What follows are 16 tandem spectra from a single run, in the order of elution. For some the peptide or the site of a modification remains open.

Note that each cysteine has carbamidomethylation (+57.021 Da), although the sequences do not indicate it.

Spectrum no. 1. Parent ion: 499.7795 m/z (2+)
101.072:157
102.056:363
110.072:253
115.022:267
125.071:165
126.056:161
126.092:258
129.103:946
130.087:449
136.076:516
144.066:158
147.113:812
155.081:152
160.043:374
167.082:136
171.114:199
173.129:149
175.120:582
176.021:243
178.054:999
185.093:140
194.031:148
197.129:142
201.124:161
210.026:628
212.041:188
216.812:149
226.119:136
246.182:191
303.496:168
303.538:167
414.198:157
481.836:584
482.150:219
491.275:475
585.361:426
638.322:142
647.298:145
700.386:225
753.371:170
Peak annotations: 147.11 (y1) | 246.18 (y2) | 585.36 (y5) | 700.39 (y6) | 171.11 (b1) | 414.20 (b3) | 753.37 (b6) | 129.10 (y1-H2O) | 130.09 (y1-NH3) | 491.28 (parent-NH3 2+) | 101.07 (Q immonium) | 102.06 (E immonium)
Best match: (+42.01)-KQDPEIVK
How sure: 90%
Molecular formula: C44H75N11O15 | Cleavages seen: 5 of 7

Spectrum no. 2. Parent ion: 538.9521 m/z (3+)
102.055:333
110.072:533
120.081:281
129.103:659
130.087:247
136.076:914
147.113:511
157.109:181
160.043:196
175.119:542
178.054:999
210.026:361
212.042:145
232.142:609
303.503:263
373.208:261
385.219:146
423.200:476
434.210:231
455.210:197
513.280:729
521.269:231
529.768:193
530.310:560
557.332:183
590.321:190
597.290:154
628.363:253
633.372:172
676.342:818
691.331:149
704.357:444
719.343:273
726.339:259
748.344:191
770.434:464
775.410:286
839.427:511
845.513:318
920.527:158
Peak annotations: 147.11 (y1) | 373.21 (y3) | 726.34 (y6) | 839.43 (y7) | 385.22 (b3) | 513.28 (b4) | 676.34 (b5) | 775.41 (b6) | 129.10 (y1-H2O) | 130.09 (y1-NH3) | 102.06 (E immonium) | 110.07 (H immonium) | 136.08 (Y immonium)
Best match: RLDQYVLESHPEK with an M+1 precursor
How sure: 99%
Molecular formula: C71H112N20O23 | Cleavages seen: 7 of 12

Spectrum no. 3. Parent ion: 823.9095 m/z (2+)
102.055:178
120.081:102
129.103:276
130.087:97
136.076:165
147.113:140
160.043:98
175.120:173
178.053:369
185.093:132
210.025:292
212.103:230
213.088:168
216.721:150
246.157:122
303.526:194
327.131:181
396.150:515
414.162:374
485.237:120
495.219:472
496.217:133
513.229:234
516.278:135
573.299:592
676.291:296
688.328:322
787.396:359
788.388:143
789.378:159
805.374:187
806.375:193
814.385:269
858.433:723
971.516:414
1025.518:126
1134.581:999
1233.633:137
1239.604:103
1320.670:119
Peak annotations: 147.11 (y1) | 516.28 (y5) | 573.30 (y6) | 688.33 (y7) | 787.40 (y8) | 858.43 (y9) | 971.52 (y10) | 1134.58 (y11) | 1320.67 (y13) | 213.09 (b2) | 327.13 (b3) | 414.16 (b4) | 513.23 (b5) | 676.29 (b6) | 789.38 (b7) | 129.10 (y1-H2O) | 130.09 (y1-NH3) | 396.15 (b4-H2O) | 495.22 (b5-H2O) | 185.09 (a2) | 485.24 (a5) | 212.10 (PN internal) | 136.08 (Y immonium)
Best match: DPNSVYIAVDGP(+15.99)ANAK
How sure: 70%
Competing matches: something else, probability 30%

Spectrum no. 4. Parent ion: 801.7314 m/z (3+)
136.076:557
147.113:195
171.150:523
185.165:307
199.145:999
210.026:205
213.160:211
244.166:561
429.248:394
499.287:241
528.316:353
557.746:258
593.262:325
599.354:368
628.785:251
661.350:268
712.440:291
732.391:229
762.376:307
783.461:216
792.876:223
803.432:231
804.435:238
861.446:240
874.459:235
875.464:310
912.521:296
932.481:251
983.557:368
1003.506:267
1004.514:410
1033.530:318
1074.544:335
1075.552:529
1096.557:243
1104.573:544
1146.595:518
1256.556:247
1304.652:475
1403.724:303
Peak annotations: 147.11 (y1) | 244.17 (y2) | 429.25 (y4) | 528.32 (y5) | 599.35 (y6) | 712.44 (y7) | 783.46 (y8) | 912.52 (y9) | 983.56 (y10) | 1146.60 (y11) | 557.75 (b13 2+) | 593.26 (b14 2+) | 1256.56 (b15) | 628.79 (b15 2+) | 136.08 (Y immonium)
Best match: AASGADAGRNDGAAAYAEALAVGQPK with an M+1 precursor
How sure: 90%
Molecular formula: C100H160N32O37 | Cleavages seen: 12 of 25

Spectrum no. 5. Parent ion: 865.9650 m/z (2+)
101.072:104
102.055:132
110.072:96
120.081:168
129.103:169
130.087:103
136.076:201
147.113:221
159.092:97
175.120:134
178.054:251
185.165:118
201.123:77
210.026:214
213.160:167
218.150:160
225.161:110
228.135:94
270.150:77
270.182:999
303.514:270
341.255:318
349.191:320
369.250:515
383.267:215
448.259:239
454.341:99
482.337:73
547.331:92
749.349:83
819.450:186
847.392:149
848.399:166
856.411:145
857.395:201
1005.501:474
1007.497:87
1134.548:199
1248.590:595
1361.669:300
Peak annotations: 147.11 (y1) | 218.15 (y2) | 349.19 (y3) | 448.26 (y4) | 547.33 (y5) | 1005.50 (y10) | 1134.55 (y11) | 1248.59 (y12) | 1361.67 (y13) | 270.18 (b3) | 369.25 (b4) | 482.34 (b5) | 130.09 (y1-NH3) | 201.12 (y2-NH3) | 129.10 (a2) | 341.26 (a4) | 454.34 (a5) | 185.17 (IV-CO internal) | 213.16 (IV internal) | 228.14 (IN internal) | 383.27 (GIVI internal) | 102.06 (E immonium)
Best match: VGIVINEGESNAVVMAK with an M+1 precursor
How sure: 99%
Molecular formula: C74H128N20O25S | Cleavages seen: 10 of 16

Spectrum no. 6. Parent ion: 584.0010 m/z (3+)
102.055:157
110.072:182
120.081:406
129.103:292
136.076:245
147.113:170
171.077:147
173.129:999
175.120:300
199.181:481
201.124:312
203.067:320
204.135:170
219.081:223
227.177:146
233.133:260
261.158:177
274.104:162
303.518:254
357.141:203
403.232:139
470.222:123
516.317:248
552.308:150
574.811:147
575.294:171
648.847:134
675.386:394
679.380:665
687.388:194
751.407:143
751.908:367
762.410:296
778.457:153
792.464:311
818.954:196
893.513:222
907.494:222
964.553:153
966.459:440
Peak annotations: 147.11 (y1) | 204.14 (y2) | 261.16 (y3) | 675.39 (y7) | 648.85 (y12 2+) | 762.41 (y14 2+) | 818.95 (y15 2+) | 227.18 (b2) | 129.10 (y1-H2O) | 199.18 (a2) | 110.07 (H immonium) | 120.08 (F immonium)
Best match: IINIHHSFLPAFVGGK
How sure: 90%
Molecular formula: C84H128N22O19 | Cleavages seen: 7 of 15

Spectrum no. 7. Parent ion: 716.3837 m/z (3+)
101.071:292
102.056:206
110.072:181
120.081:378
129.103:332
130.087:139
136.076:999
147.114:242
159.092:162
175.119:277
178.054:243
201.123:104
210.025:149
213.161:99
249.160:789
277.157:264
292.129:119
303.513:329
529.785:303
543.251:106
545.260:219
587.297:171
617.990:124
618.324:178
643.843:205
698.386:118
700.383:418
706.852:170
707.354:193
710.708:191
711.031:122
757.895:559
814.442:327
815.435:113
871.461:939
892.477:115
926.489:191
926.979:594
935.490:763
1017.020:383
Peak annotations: 175.12 (y1) | 529.79 (y8 2+) | 587.30 (y9 2+) | 643.84 (y10 2+) | 700.38 (y11 2+) | 757.90 (y12 2+) | 814.44 (y13 2+) | 871.46 (y14 2+) | 935.49 (y15 2+) | 1017.02 (y16 2+) | 277.16 (b2) | 926.49 (y15-H2O 2+) | 926.98 (y15-NH3 2+) | 249.16 (a2) | 213.16 (VI internal) | 292.13 (YQ internal) | 543.25 (EREQ internal) | 101.07 (Q immonium) | 102.06 (E immonium) | 136.08 (Y immonium)
Best match: IYQNLDILDEREQEVIR with an M+1 precursor
How sure: 99%
Molecular formula: C93H152N26O32 | Cleavages seen: 10 of 16

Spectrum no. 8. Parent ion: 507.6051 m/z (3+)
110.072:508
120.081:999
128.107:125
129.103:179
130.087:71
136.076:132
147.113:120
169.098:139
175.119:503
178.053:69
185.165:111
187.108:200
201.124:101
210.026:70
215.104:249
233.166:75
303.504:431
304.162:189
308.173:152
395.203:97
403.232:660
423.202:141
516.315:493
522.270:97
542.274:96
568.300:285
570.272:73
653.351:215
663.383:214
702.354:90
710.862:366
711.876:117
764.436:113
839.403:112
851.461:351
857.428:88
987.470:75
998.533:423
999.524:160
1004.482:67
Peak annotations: 175.12 (y1) | 304.16 (y2) | 403.23 (y3) | 516.32 (y4) | 663.38 (y5) | 764.44 (y6) | 851.46 (y7) | 998.53 (y8) | 568.30 (y9 2+) | 653.35 (y11 2+) | 710.86 (y12 2+) | 215.10 (b2) | 522.27 (b5) | 857.43 (b8) | 1004.48 (b9) | 702.35 (y12-NH3 2+) | 839.40 (b8-H2O) | 187.11 (a2) | 308.17 (GLH internal) | 423.20 (DGLH internal) | 110.07 (H immonium) | 120.08 (F immonium)
Best match: VDGLHFSTFIVER with an M+1 precursor
How sure: 99%
Molecular formula: C70H106N18O20 | Cleavages seen: 11 of 12

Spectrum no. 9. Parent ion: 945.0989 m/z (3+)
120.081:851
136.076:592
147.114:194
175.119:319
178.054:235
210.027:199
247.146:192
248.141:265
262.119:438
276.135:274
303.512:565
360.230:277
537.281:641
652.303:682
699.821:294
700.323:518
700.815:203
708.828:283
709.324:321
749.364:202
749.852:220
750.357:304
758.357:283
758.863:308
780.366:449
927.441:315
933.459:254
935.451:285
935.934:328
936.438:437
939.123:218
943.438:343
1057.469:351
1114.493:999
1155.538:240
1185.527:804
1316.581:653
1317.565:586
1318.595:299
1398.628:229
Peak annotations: nothing assigned
Best match: unassigned

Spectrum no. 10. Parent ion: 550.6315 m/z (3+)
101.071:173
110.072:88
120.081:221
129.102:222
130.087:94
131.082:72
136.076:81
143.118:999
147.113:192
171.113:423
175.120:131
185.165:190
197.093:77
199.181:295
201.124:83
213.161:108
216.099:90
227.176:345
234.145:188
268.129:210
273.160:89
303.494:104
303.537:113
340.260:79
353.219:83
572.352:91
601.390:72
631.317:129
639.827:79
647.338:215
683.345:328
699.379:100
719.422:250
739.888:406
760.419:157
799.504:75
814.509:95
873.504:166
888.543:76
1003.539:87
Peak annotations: 147.11 (y1) | 234.15 (y2) | 639.83 (y10 2+) | 683.35 (y11 2+) | 739.89 (y12 2+) | 171.11 (b2) | 129.10 (y1-H2O) | 130.09 (y1-NH3) | 631.32 (y10-NH3 2+) | 353.22 (b4-H2O) | 143.12 (a2) | 185.17 (VL-CO internal) | 201.12 (LS internal) | 213.16 (VL internal) | 216.10 (SQ internal) | 101.07 (Q immonium) | 110.07 (H immonium) | 120.08 (F immonium) | 136.08 (Y immonium)
Best match: AVLSQFEHYINLSK with an M+1 precursor
How sure: 90%
Molecular formula: C76H117N19O22 | Cleavages seen: 5 of 13

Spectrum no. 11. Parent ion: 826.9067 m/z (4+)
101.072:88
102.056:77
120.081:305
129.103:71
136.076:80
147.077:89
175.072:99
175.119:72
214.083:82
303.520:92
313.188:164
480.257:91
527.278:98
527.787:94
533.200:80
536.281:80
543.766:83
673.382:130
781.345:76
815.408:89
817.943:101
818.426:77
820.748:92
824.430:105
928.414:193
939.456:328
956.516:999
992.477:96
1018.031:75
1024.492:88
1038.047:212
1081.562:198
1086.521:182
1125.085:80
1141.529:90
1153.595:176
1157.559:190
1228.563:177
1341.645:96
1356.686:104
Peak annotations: 175.12 (y1) | 480.26 (y4) | 824.43 (y8) | 939.46 (y9) | 1086.52 (y10) | 543.77 (y10 2+) | 1157.56 (y11) | 673.38 (b6) | 536.28 (b10 2+) | 1024.49 (b19 2+) | 527.28 (b10-H2O 2+) | 102.06 (E immonium) | 120.08 (F immonium)
Best match: AHHITLPATEVDEDTFVNGVAFDGSSITGFR with an M+1 precursor
How sure: 80%
Competing matches: AHHITLPATEVDEDTFVN(+0.98)GVAFDGSSITGFR, probability 5%
The 1 Da shift has two readings: isotope or deamidation.

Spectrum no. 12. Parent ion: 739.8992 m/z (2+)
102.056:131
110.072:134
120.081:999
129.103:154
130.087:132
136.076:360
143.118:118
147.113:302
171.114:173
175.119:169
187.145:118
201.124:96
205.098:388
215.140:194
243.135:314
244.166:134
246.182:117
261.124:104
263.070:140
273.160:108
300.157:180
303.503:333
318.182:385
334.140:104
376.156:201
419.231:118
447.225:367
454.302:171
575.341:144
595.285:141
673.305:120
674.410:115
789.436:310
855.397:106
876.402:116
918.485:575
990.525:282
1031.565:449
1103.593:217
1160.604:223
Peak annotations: 147.11 (y1) | 246.18 (y2) | 575.34 (y5) | 674.41 (y6) | 789.44 (y7) | 918.49 (y8) | 1031.57 (y9) | 1160.60 (y10) | 205.10 (b2) | 318.18 (b3) | 447.23 (b4) | 129.10 (y1-H2O) | 130.09 (y1-NH3) | 419.23 (a4) | 143.12 (GL-CO internal) | 171.11 (GL internal) | 201.12 (VT internal) | 215.14 (LE-CO internal) | 243.14 (LE internal) | 300.16 (GLE internal) | 102.06 (E immonium) | 120.08 (F immonium)
Best match: FGLEIEDVTDIVK with an M+1 precursor
How sure: 99%
Molecular formula: C67H108N14O23 | Cleavages seen: 9 of 12

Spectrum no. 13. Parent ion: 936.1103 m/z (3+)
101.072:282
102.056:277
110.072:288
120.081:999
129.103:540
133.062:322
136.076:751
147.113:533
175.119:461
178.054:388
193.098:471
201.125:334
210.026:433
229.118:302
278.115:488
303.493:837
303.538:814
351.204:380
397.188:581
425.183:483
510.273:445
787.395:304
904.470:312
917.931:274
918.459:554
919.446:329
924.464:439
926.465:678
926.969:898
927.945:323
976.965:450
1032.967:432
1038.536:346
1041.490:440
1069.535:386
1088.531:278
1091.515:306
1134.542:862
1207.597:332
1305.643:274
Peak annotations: 147.11 (y1) | 351.20 (y3) | 1069.54 (y10) | 919.45 (y17 2+) | 976.97 (y18 2+) | 1041.49 (y19 2+) | 1134.54 (y21 2+) | 278.12 (b3) | 425.18 (b4) | 129.10 (y1-H2O) | 1032.97 (y19-NH3 2+) | 193.10 (a2) | 397.19 (a4) | 201.13 (IS internal) | 229.12 (VE internal) | 101.07 (Q immonium) | 102.06 (E immonium) | 110.07 (H immonium) | 120.08 (F immonium) | 136.08 (Y immonium)
Best match: GYGFISVEDGNDVFVHFSAIQGDGFK with an M+1 precursor
How sure: 90%
Molecular formula: C129H181N31O40 | Cleavages seen: 9 of 25

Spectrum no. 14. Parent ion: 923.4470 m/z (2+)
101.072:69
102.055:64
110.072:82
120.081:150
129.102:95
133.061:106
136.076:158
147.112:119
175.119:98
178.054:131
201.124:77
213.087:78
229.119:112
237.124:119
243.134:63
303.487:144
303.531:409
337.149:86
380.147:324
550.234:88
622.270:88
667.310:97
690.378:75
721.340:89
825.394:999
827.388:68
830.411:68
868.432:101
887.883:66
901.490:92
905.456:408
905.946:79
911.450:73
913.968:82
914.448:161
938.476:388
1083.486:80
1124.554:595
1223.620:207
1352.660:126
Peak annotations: 175.12 (y1) | 825.39 (y7) | 938.48 (y8) | 1124.55 (y9) | 1223.62 (y10) | 1352.66 (y11) | 380.15 (b3) | 622.27 (b5) | 721.34 (b6) | 237.12 (a2) | 914.45 (parent-NH3 2+) | 201.12 (DL-CO internal) | 229.12 (DL internal) | 243.13 (LE internal) | 102.06 (E immonium) | 136.08 (Y immonium)
Best match: TYDLEVWLPSMATYR with an M+1 precursor
How sure: 99%
Molecular formula: C85H125N19O25S | Cleavages seen: 7 of 14

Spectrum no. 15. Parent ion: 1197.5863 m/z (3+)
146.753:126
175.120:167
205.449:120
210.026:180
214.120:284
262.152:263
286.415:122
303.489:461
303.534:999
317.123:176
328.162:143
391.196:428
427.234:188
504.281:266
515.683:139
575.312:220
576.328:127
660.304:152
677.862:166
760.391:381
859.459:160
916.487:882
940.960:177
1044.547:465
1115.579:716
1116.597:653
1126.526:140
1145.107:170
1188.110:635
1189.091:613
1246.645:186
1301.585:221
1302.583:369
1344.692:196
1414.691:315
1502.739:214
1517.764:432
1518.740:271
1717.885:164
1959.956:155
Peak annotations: 175.12 (y1) | 262.15 (y2) | 391.20 (y3) | 504.28 (y4) | 575.31 (y5) | 760.39 (y7) | 859.46 (y8) | 916.49 (y9) | 1044.55 (y10) | 1115.58 (y11) | 1301.59 (b12) | 1414.69 (b13) | 1502.74 (y29-NH3 2+) | 1302.58 (b12 isotope)
Best match: AKYGFDSTTCAVLTSLNEQSADIAQGVNAAIESR with an M+3 precursor
How sure: 60%
Competing matches: AKYGFDSTTCAVLTSLN(+0.98)EQSADIAQGVNAAIESR with an M+2 precursor, probability 25%; AKYGFDSTTCAVLTSLNEQ(+0.98)SADIAQGVNAAIESR with an M+2 precursor, probability 10%
The 1 Da shift has two readings: isotope or deamidation.

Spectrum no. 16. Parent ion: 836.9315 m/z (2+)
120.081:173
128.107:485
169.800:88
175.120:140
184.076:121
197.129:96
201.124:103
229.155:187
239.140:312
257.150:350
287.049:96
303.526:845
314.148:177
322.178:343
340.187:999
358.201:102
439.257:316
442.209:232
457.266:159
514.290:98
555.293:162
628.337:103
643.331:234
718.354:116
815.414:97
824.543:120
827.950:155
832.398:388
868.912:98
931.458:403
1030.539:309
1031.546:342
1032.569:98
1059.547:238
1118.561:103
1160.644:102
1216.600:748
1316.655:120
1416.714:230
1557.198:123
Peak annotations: 314.15 (y3) | 442.21 (y4) | 555.29 (y5) | 718.35 (y6) | 832.40 (y7) | 931.46 (y8) | 1030.54 (y9) | 1216.60 (y11) | 1416.71 (y13) | 257.15 (b2) | 358.20 (b3) | 457.27 (b4) | 514.29 (b5) | 643.33 (b6) | 1118.56 (b10) | 239.14 (b2-H2O) | 340.19 (b3-H2O) | 439.26 (b4-H2O) | 128.11 (a1) | 229.16 (a2) | 201.12 (TV internal) | 1031.55 (y9 isotope)
Best match: (+42.01)-ITTVGEVVNYIQSHA
How sure: 85%
Competing matches: something else, probability 15%
Molecular formula: C74H117N19O25 | Cleavages seen: 11 of 14

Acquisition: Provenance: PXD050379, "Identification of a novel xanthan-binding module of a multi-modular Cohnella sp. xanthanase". organism=Cohnella sp. Sample conditions: strain: 56 VKM B-36720; genome: JAZDQE000000000; material: culture supernatant (secretome); extract: in-gel tryptic digest. Peptides were produced with trypsin as the protease. MS instrument: Q Exactive HF | fragmentation: HCD.